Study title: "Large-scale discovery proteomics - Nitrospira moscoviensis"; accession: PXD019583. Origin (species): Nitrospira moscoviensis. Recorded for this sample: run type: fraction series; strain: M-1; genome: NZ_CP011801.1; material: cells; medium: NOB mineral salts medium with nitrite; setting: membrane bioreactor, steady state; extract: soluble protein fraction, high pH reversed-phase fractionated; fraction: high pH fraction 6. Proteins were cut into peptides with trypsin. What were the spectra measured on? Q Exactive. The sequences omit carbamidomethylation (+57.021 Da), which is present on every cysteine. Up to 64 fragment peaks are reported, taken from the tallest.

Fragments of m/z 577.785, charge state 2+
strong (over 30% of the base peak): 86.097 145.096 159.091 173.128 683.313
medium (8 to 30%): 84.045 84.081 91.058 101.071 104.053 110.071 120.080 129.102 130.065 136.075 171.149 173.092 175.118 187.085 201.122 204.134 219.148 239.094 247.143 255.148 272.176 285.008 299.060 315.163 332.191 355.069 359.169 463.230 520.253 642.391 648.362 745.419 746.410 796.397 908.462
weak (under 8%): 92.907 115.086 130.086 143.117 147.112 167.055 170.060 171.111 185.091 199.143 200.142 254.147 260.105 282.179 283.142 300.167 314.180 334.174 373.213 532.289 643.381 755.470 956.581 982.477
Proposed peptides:
1. TAWLYGMQGK, near certain, 99%
Molecular formula: C53H79N13O14S | Intensity explained: 56% | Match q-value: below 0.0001
Labelled peaks: 159.091 -> imm. W; 145.096 -> a2; 86.097 -> imm. L/I; 683.313 -> y6; 520.253 -> y5; 101.071 -> imm. Q; 173.092 -> b2; 129.102 -> y1-H2O; 272.176 -> int. WL-CO; 136.075 -> imm. Y; 359.169 -> b3; 315.163 -> y3-NH3; 796.397 -> y7; 84.081 -> imm. K-NH3; 84.045 -> imm. Q-NH3; 204.134 -> y2; 332.191 -> y3; 104.053 -> imm. M; 463.230 -> y4; 334.174 -> int. LYG; 314.180 -> y3-H2O; 130.086 -> y1-NH3; 147.112 -> y1; 300.167 -> int. WL; 260.105 -> int. MQ; 982.477 -> y8